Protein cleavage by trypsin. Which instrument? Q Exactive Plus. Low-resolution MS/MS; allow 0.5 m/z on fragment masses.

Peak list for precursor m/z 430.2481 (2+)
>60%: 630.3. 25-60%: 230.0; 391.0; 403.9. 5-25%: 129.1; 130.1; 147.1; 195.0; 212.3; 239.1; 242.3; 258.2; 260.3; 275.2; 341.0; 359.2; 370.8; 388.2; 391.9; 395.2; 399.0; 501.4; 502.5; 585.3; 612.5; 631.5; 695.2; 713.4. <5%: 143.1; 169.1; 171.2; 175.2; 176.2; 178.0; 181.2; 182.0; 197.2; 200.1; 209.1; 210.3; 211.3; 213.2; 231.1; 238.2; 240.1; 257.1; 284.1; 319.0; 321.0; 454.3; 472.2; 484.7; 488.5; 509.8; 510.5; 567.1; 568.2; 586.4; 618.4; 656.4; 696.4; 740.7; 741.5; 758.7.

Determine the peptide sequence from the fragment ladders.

The precursor m/z of 430.2481 at charge 2+ translates to a neutral mass of 858.482 Da.

The y-ion series, read from the C-terminus, with a start of 19.018 (water plus a proton):
y1 147.1: +128.1 = K/Q
y2 275.2: +128.1 = K/Q
y3 388.2: +113.0 = L/I
y4 501.4: +113.2 = L/I
y5 630.3: +128.9 = E
Delta mass, final y ion to intact peptide (MH+): 229.2 = tentatively D + N, or K/Q + T, order unknown

Here is the b series, read from the N-terminus and starting from a proton (1.007):
b2 230.0: +229.0 = tentatively D + N, or K/Q + T, order unknown
b3 359.2: +129.2 = E
b4 472.2: +113.0 = L/I
b5 585.3: +113.1 = L/I
b6 713.4: +128.1 = K/Q
Gap between the last b ion and the whole peptide (MH+, less water): 128.1 = K/Q

These singly charged ions give only part of the sequence: <229.0>ELL(K/Q)(K/Q). Mass does not tell L from I, so L stands for either.

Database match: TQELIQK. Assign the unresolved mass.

229.0 = TQ (calculated 229.106)
Calculated mass 858.481 Da; observed 858.482 Da.

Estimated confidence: almost certain
Assigned peaks: y5 (630.3), b2 (230.0), y5 iso1 (631.5), y4 (501.4), y1 (147.1), b3 (359.2), y1-H2O (129.1), b5 (585.3), b6 (713.4), y3 (388.2), y6-H2O 2+ (370.8), y2-NH3 (258.2), y2 (275.2), y4 iso1 (502.5), y2-H2O (257.1), b4 (472.2), b5 iso1 (586.4), b4-H2O (454.3)